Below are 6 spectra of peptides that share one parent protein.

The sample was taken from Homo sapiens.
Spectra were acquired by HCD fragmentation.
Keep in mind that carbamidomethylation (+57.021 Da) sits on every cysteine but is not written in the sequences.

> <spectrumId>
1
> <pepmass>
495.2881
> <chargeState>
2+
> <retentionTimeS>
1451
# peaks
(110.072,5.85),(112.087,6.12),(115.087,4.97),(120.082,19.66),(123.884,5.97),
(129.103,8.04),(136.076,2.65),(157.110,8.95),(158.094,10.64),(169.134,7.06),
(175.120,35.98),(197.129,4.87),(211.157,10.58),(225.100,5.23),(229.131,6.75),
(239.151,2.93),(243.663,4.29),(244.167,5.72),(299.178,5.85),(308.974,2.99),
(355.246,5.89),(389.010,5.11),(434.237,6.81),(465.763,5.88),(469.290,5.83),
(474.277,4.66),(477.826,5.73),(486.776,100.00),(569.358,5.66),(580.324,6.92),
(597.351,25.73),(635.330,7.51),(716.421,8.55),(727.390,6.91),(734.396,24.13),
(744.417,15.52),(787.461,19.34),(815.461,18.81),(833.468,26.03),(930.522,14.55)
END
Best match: RVVNQFAR
Conf.: confident
Peaks accounted for: 486.776: precursor-NH3(2+); 175.120: y1; 833.468: y7; 597.351: b5; 734.396: y6; 120.082: imm. F; 787.461: a7; 815.461: b7; 744.417: b6; 158.094: y1-NH3; 157.110: y1-H2O; 716.421: a6; 635.330: y5; 580.324: b5-NH3; 727.390: b6-NH3; 229.131: y2-NH3; 112.087: imm. R-NH3; 355.246: b3; 299.178: b5(2+); 469.290: b4; 569.358: a5; 239.151: b2-NH3

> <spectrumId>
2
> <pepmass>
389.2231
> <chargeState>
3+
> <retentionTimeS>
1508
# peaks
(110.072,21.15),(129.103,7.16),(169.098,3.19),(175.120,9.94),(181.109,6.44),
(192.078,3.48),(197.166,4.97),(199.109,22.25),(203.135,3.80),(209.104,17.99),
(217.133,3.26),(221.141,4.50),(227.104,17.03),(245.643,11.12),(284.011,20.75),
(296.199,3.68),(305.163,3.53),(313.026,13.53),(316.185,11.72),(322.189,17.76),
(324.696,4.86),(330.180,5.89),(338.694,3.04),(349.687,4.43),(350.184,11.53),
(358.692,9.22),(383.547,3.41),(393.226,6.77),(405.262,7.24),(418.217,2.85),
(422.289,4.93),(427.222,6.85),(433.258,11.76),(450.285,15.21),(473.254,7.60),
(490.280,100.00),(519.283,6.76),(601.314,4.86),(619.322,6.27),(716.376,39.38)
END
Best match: KIAHPEPAFR
Conf.: confident
Peaks accounted for: 490.280: y4; 716.376: y6; 199.109: int. PE-CO; 110.072: imm. H; 209.104: int. AH; 322.189: y2; 227.104: int. PE; 450.285: b4; 433.258: b4-NH3; 245.643: y4(2+); 175.120: y1; 358.692: y6(2+); 473.254: y4-NH3; 427.222: y7(2+); 393.226: y3; 519.283: y9(2+); 181.109: int. AH-CO; 619.322: y5; 330.180: b6-NH3(2+); 422.289: a4; 601.314: y5-H2O; 349.687: y6-H2O(2+); 296.199: b3-NH3; 305.163: y2-NH3; 383.547: precursor-NH3(3+); 217.133: b4-NH3(2+); 169.098: int. PA; 338.694: b6(2+); 418.217: y7-H2O(2+)

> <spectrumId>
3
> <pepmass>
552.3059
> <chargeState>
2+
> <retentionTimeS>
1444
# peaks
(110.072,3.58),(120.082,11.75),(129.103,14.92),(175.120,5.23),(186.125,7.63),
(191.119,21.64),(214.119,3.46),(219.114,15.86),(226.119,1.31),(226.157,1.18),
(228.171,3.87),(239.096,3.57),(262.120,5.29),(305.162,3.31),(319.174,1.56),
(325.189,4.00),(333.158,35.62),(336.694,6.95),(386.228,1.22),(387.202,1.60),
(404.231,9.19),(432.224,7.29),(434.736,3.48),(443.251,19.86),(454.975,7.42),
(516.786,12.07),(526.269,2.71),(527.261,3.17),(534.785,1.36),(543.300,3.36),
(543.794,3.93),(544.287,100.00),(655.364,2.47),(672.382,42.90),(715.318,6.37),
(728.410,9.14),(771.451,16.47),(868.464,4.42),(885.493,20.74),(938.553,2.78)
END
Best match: AFNVKPQGSR
Conf.: confident
Peaks accounted for: 544.287: y5; 672.382: y6; 333.158: b3; 191.119: a2; 885.493: y8; 443.251: y8(2+); 771.451: y7; 219.114: b2; 516.786: y9(2+); 120.082: imm. F; 404.231: a4; 186.125: int. NV-CO; 432.224: b4; 336.694: y6(2+); 262.120: int. FN; 175.120: y1; 868.464: y8-NH3; 543.794: precursor-NH3(2+); 228.171: int. VK; 434.736: y8-NH3(2+); 214.119: int. NV; 543.300: precursor-H2O(2+); 305.162: a3; 527.261: y5-NH3; 319.174: y3; 226.119: int. PQ; 386.228: y7(2+); 226.157: int. KP

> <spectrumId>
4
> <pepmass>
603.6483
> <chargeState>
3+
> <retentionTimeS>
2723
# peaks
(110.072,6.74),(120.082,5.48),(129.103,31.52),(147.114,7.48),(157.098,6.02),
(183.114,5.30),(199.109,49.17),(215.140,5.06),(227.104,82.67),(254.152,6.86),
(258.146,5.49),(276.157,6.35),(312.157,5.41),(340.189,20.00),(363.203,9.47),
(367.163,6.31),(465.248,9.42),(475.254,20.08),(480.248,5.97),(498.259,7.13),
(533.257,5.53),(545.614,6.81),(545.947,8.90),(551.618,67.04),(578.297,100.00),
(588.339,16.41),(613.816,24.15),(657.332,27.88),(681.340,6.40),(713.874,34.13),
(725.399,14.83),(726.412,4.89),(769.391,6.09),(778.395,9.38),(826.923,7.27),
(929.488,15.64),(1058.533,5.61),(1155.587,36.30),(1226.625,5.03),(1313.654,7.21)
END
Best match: GVPELSAPEGFHIAQEK
Conf.: confident
Peaks accounted for: 578.297: y10(2+); 227.104: int. PE; 551.618: y15(3+); 199.109: int. PE-CO; 1155.587: y10; 713.874: y13(2+); 129.103: a2; 657.332: y12(2+); 613.816: y11(2+); 475.254: y4; 340.189: int. PEL; 588.339: y5; 929.488: y8; 725.399: y6; 363.203: y6(2+); 465.248: y8(2+); 778.395: y14(2+); 147.114: y1; 826.923: y15(2+); 1313.654: y12; 498.259: int. PELSA; 254.152: b3; 110.072: imm. H; 681.340: int. PEGFHI; 276.157: y2; 769.391: y14-H2O(2+); 157.098: b2; 1058.533: y9; 258.146: y2-H2O; 120.082: imm. F; 1226.625: y11

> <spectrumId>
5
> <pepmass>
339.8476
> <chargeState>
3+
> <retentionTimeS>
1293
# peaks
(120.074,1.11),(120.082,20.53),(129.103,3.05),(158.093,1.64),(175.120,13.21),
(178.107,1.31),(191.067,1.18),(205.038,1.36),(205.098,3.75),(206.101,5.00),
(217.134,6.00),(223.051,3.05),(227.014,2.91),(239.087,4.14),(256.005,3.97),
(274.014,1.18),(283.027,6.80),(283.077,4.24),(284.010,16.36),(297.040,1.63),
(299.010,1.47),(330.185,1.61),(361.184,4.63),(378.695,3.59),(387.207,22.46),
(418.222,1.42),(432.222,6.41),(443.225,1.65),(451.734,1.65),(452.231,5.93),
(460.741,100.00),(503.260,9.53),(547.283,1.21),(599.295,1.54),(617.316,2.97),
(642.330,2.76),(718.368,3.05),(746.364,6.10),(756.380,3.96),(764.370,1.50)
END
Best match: PFNRAAGER
Conf.: confident
Peaks accounted for: 460.741: y8(2+); 387.207: y7(2+); 120.082: imm. F; 175.120: y1; 503.260: y5; 432.222: y4; 217.134: a2; 452.231: y8-NH3(2+); 361.184: y3; 756.380: y7-NH3; 378.695: y7-NH3(2+); 642.330: y6-NH3; 451.734: y8-H2O(2+); 158.093: y1-NH3; 330.185: y6(2+); 418.222: int. FNR

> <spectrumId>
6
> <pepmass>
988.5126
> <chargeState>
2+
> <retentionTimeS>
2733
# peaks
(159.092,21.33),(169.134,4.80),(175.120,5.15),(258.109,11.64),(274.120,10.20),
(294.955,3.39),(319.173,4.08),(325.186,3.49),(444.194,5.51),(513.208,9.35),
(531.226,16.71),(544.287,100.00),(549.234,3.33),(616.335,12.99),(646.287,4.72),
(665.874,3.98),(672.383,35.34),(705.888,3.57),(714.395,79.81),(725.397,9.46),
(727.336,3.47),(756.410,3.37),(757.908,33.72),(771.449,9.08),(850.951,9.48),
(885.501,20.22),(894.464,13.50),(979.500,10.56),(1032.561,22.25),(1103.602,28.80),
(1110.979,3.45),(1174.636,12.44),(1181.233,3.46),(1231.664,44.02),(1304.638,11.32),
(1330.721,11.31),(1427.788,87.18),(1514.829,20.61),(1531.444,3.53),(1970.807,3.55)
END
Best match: STSWSPVGAAFNVKPQGSR
Conf.: confident
Peaks accounted for: 544.287: y5; 1427.788: y14; 714.395: y14(2+); 1231.664: y12; 672.383: y6; 757.908: y15(2+); 1103.602: y10; 1032.561: y9; 159.092: imm. W; 1514.829: y15; 885.501: y8; 531.226: b5-H2O; 894.464: y17(2+); 616.335: y12(2+); 1174.636: y11; 258.109: b3-H2O; 1304.638: b13; 1330.721: y13; 979.500: precursor-H2O(2+); 274.120: int. SW; 850.951: y16(2+); 771.449: y7; 444.194: b4-H2O; 175.120: y1; 646.287: b6; 319.173: y3; 665.874: y13(2+); 705.888: y14-NH3(2+); 325.186: int. PVGA; 727.336: b7-H2O; 549.234: b5

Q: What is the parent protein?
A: Mitochondrial intermediate peptidase (MIPEP, Q99797).

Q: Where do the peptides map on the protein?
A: STSWSPVGAAFNVKPQGSR (37-55), AFNVKPQGSR (46-55), GVPELSAPEGFHIAQEK (67-83), KIAHPEPAFR (126-135), RVVNQFAR (538-545), PFNRAAGER (654-662).

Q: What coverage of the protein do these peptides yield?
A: Sequence coverage is 9% (63 of 713 residues).